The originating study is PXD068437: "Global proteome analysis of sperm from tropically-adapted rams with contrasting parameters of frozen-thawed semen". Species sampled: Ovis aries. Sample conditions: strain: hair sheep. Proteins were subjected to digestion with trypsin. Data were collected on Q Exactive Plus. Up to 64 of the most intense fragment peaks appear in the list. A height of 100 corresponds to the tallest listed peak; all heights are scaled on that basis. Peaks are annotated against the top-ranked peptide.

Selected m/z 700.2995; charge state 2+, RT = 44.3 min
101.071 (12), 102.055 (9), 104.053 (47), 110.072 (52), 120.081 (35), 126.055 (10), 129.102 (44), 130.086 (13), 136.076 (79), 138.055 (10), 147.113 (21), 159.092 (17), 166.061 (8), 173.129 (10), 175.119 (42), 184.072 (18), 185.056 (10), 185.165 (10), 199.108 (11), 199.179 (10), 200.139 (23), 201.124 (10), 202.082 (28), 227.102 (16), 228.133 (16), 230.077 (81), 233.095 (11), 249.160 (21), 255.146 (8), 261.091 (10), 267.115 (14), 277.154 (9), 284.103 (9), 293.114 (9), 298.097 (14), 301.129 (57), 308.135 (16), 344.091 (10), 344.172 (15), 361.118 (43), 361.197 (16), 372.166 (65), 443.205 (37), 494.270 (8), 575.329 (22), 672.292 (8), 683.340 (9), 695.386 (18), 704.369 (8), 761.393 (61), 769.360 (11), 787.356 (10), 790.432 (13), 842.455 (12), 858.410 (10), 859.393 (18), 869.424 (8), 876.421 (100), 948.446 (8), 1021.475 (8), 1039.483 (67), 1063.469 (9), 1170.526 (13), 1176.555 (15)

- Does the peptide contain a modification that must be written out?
  None.

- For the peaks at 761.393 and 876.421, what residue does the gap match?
  The separation is 115.028, consistent with aspartate (D) at residue mass 115.027.

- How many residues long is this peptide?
  The peptide is 11 residues long.

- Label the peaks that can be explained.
  y1 +R	175.119
y2 +W	361.197
y4 +TI	575.329
y5 +E	704.369
y6 +G	761.393
y7 +D	876.421
y8 +Y	1039.483
y9 +M	1170.526
b2 +ND	230.077
b3 +M	361.118
y2-NH3	344.172
y7-H2O	858.410
y7-NH3	859.393
y8-H2O	1021.475
b3-NH3	344.091
a2	202.082
imm E	102.055
imm M	104.053
imm Y	136.076
imm W	159.092

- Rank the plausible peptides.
  NDMYDGETIWR
How sure: 99%

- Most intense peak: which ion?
  The signal at m/z 876.421 is annotated y7: the last 7 residues (DGETIWR), charge 1+.

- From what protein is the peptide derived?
  Acrosin-binding protein (JEQ12_015028, A0A836D5L5), residues 516 to 526 (not unique: other genes encoding it, 1).

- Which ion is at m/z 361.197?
  m/z 361.197 is assigned as y2, that is, the last 2 residues (WR), charge 1+.